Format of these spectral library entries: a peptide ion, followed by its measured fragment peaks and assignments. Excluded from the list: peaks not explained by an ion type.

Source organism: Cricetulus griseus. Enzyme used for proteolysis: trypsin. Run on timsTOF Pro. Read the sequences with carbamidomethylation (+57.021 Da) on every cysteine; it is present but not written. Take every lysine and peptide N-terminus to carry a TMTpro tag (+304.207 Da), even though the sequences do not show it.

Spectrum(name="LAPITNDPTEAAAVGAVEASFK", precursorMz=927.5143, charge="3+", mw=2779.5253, peaks=[(181.098,10,"PT-18 internal"),(199.108,8,"PT internal"),(451.318,17,"y1"),(489.335,7,"b2"),(598.386,30,"y2"),(685.417,43,"y3"),(699.472,13,"b4"),(756.454,21,"y4"),(885.498,44,"y5"),(914.562,6,"b6"),(984.565,12,"y6"),(1029.590,21,"b7"),(1055.611,6,"y7"),(1112.621,32,"y8"),(1126.638,6,"b8"),(1211.694,12,"y9"),(1227.693,14,"b9"),(1338.714,55,"b10-18"),(1427.760,100,"b11"),(1498.796,93,"b12"),(1569.834,78,"b13"),(1668.906,32,"b14"),(1725.927,36,"b15"),(1796.971,23,"b16"),(1896.052,13,"b17")])
How sure: 0.99

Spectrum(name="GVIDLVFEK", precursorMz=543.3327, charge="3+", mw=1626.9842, peaks=[(120.082,74,"immonium F"),(305.213,4,"tag ion"),(334.239,2,"a1"),(362.239,4,"b1"),(433.312,7,"a2"),(451.318,15,"y1"),(461.304,27,"b2"),(546.394,4,"a3"),(562.351,9,"y2-18"),(574.382,9,"b3"),(580.365,16,"y2"),(689.412,100,"b4"),(727.428,17,"y3"),(802.496,13,"b5")])
How sure: 0.99